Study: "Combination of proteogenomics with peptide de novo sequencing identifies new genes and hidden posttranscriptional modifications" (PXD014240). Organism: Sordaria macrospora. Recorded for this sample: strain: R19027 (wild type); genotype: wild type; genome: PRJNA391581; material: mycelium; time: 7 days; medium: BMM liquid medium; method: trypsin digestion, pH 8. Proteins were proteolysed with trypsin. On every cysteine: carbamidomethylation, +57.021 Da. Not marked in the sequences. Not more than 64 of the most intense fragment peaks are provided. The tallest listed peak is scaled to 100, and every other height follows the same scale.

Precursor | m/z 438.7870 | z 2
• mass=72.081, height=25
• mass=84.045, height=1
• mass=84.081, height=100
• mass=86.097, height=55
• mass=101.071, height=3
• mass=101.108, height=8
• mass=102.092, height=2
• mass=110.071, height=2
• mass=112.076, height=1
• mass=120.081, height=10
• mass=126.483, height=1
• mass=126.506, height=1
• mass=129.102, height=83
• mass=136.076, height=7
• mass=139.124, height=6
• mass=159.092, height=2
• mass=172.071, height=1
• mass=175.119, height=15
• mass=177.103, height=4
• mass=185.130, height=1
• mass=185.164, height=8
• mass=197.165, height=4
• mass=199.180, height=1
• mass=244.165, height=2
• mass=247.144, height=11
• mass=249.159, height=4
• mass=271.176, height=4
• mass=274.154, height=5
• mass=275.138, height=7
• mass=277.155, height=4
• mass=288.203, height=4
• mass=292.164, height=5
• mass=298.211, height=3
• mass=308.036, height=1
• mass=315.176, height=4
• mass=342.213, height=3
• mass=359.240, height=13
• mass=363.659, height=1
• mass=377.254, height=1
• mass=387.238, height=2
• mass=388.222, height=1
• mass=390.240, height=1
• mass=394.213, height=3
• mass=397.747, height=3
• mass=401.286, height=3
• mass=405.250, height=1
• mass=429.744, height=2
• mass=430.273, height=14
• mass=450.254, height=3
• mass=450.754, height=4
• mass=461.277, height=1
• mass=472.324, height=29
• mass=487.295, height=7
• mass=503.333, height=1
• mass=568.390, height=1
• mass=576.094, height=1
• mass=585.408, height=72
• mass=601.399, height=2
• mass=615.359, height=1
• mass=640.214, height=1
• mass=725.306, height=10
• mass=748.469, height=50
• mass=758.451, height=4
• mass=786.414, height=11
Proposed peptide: KYLLALR
Match confidence: 0.50
Alternative assignments: KYILAIR, 0.50
I/L variants: identical fragment masses.
Peak annotations for the leading candidate: [(84.08, "K-NH3 immonium"), (585.41, "y5"), (86.10, "L/I immonium"), (748.47, "y6"), (472.32, "y4"), (175.12, "y1"), (430.27, "precursor-NH3 2+"), (359.24, "y3"), (101.11, "a1"), (136.08, "Y immonium"), (275.14, "b2-NH3"), (292.16, "b2"), (274.15, "b2-H2O"), (271.18, "y2-NH3"), (277.16, "int. YL"), (288.20, "y2"), (249.16, "int. YL-CO"), (298.21, "int. LLA"), (342.21, "y3-NH3"), (387.24, "b3-H2O"), (377.25, "a3"), (185.13, "int. LA"), (405.25, "b3"), (390.24, "int. YLL"), (461.28, "int. YLLA"), (388.22, "b3-NH3")]